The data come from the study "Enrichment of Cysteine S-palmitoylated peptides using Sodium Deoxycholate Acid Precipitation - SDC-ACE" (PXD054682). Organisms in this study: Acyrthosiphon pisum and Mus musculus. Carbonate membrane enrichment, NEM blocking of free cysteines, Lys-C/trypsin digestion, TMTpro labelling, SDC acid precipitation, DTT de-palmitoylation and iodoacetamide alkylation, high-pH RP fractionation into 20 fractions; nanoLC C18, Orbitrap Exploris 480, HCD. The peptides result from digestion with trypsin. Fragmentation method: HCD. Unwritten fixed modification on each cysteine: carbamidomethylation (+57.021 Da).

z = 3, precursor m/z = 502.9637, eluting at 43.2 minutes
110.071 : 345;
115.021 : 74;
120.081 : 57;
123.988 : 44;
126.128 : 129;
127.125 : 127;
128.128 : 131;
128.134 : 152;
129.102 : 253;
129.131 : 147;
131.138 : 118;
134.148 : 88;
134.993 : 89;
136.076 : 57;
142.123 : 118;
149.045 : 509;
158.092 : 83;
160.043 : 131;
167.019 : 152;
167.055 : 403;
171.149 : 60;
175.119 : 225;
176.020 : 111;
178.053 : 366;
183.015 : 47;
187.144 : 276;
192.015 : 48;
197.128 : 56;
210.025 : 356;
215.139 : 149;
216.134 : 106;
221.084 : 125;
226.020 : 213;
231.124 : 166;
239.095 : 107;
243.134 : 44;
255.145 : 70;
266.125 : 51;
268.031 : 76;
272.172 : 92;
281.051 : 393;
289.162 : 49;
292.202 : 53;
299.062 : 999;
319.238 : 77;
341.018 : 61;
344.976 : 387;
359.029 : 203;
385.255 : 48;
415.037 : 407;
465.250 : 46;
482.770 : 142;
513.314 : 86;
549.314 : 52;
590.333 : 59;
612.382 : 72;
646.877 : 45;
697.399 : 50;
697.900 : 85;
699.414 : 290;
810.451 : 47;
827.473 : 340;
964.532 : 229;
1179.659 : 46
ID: ITLSKHQSVQLPR, very strong
Mods: none
Theoretical neutral mass: 1505.8678 Da
Precursor mass error: +1.0 ppm
Share of listed intensity explained: 27%
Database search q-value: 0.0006
Protein's organism: Mus musculus
Neutral mass: 1505.869 Da
Interpreted peaks: {"y1 +R": 175.119, "y2 +P": 272.172, "y3 +L": 385.255, "y4 +Q": 513.314, "y5 +V": 612.382, "y6 +S": 699.414, "y7 +Q": 827.473, "y8 +H": 964.532, "y8^2": 482.770, "y10 +SK": 1179.659, "y10^2": 590.333, "y11^2 +L": 646.877, "y12^2 +T": 697.399, "b2 +IT": 215.139, "y1-NH3": 158.092, "y2-NH3": 255.145, "y7-NH3": 810.451, "b2-H2O": 197.128, "a2": 187.144, "Imm-H": 110.071}